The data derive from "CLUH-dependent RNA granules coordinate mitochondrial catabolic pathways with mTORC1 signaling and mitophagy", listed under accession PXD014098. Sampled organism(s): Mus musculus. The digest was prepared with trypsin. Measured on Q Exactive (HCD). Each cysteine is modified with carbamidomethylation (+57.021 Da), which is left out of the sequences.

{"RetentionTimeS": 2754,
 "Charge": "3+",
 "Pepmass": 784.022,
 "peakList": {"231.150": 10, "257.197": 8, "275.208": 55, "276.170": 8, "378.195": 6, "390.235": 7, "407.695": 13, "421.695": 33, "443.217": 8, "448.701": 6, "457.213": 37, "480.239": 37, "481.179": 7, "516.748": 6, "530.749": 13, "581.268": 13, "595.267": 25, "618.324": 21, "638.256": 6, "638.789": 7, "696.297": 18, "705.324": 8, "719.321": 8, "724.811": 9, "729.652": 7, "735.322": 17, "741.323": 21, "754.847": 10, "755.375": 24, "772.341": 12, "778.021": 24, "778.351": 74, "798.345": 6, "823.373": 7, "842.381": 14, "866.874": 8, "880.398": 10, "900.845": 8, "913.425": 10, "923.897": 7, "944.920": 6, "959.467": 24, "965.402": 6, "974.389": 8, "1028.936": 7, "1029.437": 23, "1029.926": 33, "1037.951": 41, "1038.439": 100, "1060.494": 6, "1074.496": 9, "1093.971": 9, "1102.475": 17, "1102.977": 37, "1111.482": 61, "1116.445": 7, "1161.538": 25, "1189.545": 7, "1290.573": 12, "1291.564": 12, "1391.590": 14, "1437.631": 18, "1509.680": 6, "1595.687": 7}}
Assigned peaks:
b18(2+)	1038.44
precursor-NH3(3+)	778.35
y19(2+)	1111.48
y2	275.21
y18(2+)	1037.95
y8(2+)	480.24
y19-NH3(2+)	1102.98
b8(2+)	457.21
b18-NH3(2+)	1029.93
b7(2+)	421.70
b10(2+)	595.27
y10	1161.54
precursor-H2O(3+)	778.02
y8	959.47
y6	755.38
b18-H2O(2+)	1029.44
y19(3+)	741.32
y5	618.32
y12	1437.63
b12(2+)	696.30
b19(2+)	1102.48
b12	1391.59
b7	842.38
b9(2+)	530.75
y10(2+)	581.27
y11	1290.57
b8	913.43
y13(2+)	754.85
y15(2+)	880.40
y9	1074.50
b13(2+)	724.81
b19-NH3(2+)	1093.97
b6	705.32
y2-H2O	257.20
b15(2+)	866.87
b2	276.17
y12(2+)	719.32
y7-NH3(2+)	443.22
y3	390.24
b10	1189.55
b14	1595.69
y18-H2O(2+)	1028.94
b11(2+)	638.79
internal-HNND	481.18
y14(2+)	823.37
b16(2+)	923.90
b14(2+)	798.35
y16(2+)	944.92
b9	1060.49
y6(2+)	378.20
b8-NH3(2+)	448.70
Possible identities:
1) KFGEENHAFESDGFHNNDKK [0.99]
Mods: none
Theoretical neutral mass: 2349.0410 Da
Bond coverage: 18 of 19
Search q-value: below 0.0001
Protein match: Bile salt export pump (Abcb11, Q9QY30)
Protein positions: 12-31
Organism: Mus musculus
Precursor neutral mass: 2349.044 Da
Stretches of unproven order: G3-E4